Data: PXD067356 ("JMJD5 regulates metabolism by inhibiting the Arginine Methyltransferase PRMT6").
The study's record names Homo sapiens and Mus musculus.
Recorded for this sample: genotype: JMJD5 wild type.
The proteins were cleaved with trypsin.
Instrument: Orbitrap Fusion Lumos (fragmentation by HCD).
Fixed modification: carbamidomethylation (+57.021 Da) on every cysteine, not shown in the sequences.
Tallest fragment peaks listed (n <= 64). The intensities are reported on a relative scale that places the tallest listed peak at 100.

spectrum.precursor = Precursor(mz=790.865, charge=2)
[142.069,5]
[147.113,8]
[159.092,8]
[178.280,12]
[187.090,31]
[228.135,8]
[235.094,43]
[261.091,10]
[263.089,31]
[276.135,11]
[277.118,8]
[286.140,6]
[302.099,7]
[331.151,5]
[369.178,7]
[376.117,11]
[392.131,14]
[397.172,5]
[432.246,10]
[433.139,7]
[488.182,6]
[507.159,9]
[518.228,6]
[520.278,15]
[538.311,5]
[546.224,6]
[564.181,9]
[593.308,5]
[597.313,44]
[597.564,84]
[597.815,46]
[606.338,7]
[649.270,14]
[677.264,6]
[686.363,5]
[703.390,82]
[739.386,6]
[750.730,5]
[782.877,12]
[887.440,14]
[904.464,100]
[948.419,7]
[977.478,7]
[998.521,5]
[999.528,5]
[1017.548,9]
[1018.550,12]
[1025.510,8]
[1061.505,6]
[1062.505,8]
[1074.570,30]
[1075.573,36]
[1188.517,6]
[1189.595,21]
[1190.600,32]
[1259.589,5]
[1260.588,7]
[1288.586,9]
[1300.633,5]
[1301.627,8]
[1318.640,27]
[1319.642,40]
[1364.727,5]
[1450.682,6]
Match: MMEDGINSPGRVQF
Posterior probability: 99%
PTMs: none; Share of listed intensity explained: 56%; Bonds covered: 8 of 13; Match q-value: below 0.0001; Protein match: Isoform 3 of Hyccin (HYCC1, Q9BYI3-3); Organism: Homo sapiens; Neutral mass: 1579.715 Da
Labelled peaks:
mz,ion
228.14,internal IN
235.09,a2
261.09,internal ME
263.09,b2
276.14,y2-H2O
277.12,y2-NH3
286.14,internal DGI
302.10,internal EDG
376.12,internal MED
392.13,b3
433.14,internal MEDG
507.16,b4
538.31,internal PGRVQ
564.18,b5
606.34,y5
649.27,a6
677.26,b6
686.36,y6-NH3
703.39,y6
887.44,y8-NH3
904.46,y8
1017.55,y9
1074.57,y10
1075.57,y10 isotope
1188.52,b11
1189.60,y11
1300.63,y12-H2O
1318.64,y12
1319.64,y12 isotope